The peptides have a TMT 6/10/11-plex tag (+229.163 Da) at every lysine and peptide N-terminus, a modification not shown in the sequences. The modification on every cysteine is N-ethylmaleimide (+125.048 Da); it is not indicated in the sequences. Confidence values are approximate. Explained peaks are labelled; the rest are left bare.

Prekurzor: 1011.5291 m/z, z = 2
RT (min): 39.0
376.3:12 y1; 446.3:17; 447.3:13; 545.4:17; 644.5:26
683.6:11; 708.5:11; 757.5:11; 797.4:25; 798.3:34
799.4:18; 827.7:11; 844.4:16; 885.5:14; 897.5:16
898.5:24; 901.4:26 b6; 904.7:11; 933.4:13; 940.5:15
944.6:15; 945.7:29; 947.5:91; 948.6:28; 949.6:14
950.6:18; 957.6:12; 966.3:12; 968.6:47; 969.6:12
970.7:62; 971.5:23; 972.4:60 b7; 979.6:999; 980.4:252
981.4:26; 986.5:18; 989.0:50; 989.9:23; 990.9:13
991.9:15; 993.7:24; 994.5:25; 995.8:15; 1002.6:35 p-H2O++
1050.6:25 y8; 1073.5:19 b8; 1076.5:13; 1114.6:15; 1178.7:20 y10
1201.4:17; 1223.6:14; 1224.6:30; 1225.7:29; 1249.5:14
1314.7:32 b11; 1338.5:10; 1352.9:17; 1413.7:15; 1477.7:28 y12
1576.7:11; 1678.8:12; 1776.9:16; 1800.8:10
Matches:
* DTVCAGATGAINM(+15.99)AK (confidence 0.90)
Mods: oxidation on M13
Chemical formula: C79[13C]8H146N20[15N]2O28S2
Calculated monoisotopic mass: 2021.0327 Da
Error: +5.4 ppm
Backbone bonds with an ion: 7 of 14
Taxon: Mus musculus
Observed mass: 2021.044 Da

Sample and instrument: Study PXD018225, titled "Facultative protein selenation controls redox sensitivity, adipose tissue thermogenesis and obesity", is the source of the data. The analysed material came from Mus musculus. Protein cleavage by trypsin. The peptide ions were fragmented by CID; the mass spectrometer was LTQ Orbitrap Velos. Fragment tolerance: 0.5 m/z.